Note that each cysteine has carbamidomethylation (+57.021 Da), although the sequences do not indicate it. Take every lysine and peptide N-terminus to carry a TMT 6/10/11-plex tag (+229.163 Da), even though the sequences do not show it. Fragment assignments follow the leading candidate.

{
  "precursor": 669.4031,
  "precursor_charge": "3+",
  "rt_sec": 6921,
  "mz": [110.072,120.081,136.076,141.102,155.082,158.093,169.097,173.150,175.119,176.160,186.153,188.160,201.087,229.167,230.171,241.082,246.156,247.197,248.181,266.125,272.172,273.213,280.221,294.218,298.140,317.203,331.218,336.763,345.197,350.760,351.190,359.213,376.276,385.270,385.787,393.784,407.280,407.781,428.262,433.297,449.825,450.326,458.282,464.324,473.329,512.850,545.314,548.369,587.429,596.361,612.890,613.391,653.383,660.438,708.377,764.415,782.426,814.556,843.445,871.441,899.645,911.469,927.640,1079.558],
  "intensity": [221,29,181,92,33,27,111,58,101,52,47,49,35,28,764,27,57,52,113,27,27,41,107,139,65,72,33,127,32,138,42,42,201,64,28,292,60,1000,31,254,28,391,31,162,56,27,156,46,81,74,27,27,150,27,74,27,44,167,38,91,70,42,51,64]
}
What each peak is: y1 (376.276), y2 (433.297), y3 (596.361), y4 (653.383), y5 (782.426), y6 (911.469), y8 (1079.558), b1 (587.429), b1 2+ (294.218), b2 2+ (350.760), b3 (814.556), b3 2+ (407.781), b4 (927.640), b4 2+ (464.324), b5 2+ (512.850), b6 2+ (548.369), b7 2+ (612.890), y5-H2O (764.415), a4 (899.645), internal PA-CO (141.102), internal PA (169.097), internal AE (201.087), internal PAE (298.140), imm(Y) (136.076), tag ion (230.171), b7 2+ isotope (613.391)
Match: KLNIPAEEGYGK
Estimated confidence: almost certain
Other possibilities: none
Precursor error: +2.9 ppm
Explained intensity: 59%
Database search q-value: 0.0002
Observed mass: 2005.187 Da
Order not fixed by the main ion series: none

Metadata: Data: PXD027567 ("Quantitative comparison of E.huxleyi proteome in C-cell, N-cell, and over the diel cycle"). The sample was taken from Emiliania huxleyi. Enzyme: trypsin. Instrument and fragmentation method: Q Exactive HF, HCD.